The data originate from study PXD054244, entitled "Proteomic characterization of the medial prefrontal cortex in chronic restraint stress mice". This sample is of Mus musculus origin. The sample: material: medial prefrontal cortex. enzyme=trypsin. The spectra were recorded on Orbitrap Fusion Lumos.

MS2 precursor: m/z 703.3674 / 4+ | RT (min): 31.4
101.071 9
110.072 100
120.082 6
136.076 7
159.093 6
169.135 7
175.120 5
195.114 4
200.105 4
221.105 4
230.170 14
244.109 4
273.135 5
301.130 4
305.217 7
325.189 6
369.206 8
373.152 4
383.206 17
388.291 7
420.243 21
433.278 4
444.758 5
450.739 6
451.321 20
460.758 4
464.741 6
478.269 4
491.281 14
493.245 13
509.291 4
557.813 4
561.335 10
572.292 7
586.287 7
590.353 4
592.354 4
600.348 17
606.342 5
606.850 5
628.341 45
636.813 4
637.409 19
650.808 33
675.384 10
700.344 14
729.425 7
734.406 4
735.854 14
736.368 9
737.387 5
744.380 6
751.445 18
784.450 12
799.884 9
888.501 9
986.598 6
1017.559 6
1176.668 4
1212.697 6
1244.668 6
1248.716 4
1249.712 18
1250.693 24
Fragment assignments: 101.071 imm. Q | 110.072 imm. H | 136.076 imm. Y | 159.093 imm. W | 200.105 int(AQ) | 244.109 int(GW) | 273.135 int(HY-CO) | 301.130 int(HY) | 305.217 whole tag | 325.189 int(QPV) | 373.152 int(GWE) | 383.206 b4(2+) | 420.243 b1 | 444.758 y4(2+) | 451.321 y1 | 464.741 b5(2+) | 491.281 b2 | 493.245 b6(2+) | 586.287 b7(2+) | 600.348 a3 | 606.850 y7(2+) | 628.341 b3 | 637.409 y2 | 650.808 b8(2+) | 700.344 b9(2+) | 734.406 y3-NH3 | 735.854 b10(2+) | 751.445 y3 | 799.884 b11(2+) | 888.501 y4 | 1212.697 y7
Call: [TMTpro]-DAHHYGWEVAQPVQHNWK[TMTpro] (99%)
PTMs: a TMTpro tag on the N-terminus and a TMTpro tag on K18; Monoisotopic mass: 2809.4334 Da; From protein: Thioredoxin reductase 2, mitochondrial (Txnrd2, Q9JLT4); Position in protein: 109-126; Observed mass: 2809.440 Da